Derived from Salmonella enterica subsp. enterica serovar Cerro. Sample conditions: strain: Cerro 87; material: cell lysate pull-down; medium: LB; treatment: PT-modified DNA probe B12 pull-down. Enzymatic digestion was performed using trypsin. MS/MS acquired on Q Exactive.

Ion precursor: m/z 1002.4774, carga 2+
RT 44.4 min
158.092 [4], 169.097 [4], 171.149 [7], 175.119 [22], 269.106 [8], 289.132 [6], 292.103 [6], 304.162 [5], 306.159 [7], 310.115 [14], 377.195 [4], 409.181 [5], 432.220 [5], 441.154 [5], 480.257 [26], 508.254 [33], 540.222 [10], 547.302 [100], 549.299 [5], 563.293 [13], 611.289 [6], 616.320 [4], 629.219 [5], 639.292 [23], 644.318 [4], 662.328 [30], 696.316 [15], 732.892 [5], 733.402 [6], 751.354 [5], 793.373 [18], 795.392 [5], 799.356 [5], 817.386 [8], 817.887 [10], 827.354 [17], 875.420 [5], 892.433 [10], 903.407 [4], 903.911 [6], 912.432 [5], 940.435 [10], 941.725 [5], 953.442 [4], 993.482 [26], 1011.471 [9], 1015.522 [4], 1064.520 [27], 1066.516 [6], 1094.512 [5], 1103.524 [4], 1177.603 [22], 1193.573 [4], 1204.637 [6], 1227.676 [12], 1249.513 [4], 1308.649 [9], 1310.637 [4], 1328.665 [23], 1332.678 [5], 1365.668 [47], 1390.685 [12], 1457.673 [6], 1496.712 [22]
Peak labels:
- 175.119: y1 +R
- 306.159: y2 +M
- 377.195: y3 +A
- 547.302: y5 +GL
- 662.328: y6 +N[+0.9840]
- 793.373: y7 +M
- 892.433: y8 +V
- 993.482: y9 +T
- 1064.520: y10 +A
- 1177.603: y11 +L
- 1308.649: y12 +M
- 1365.668: y13 +G
- 1496.712: y14 +M
- 817.386: y15++ +H
- 903.407: y17++ +GD
- 508.254: b5
- 639.292: b6 +M
- 696.316: b7 +G
- 827.354: b8 +M
- 940.435: b9 +L
- 1011.471: b10 +A
- 1457.673: b14
- 158.092: y1-NH3
- 289.132: y2-NH3
- 875.420: y8-NH3
- 1094.512: b11-H2O
- 1193.573: b12-H2O
- 171.149: a2
- 480.257: a5
- 799.356: a8
- 269.106: internal-HM
- 310.115: internal-GDH
- 409.181: internal-VGDH
- 441.154: internal-GDHM
- 817.887: y15++ 13C
- 903.911: y17++ 13C
Candidates:
1) VVGDHMGMLATVMN[+0.9840]GLAMR | 99%
Modified residues: deamidation on N14
Molecular formula: C83H142N24O25S4
Calculated mass: 2002.9461 Da
Precursor error: -2.9 ppm
Protein: Uridylate kinase (pyrH, P65933)
Residues: 74-92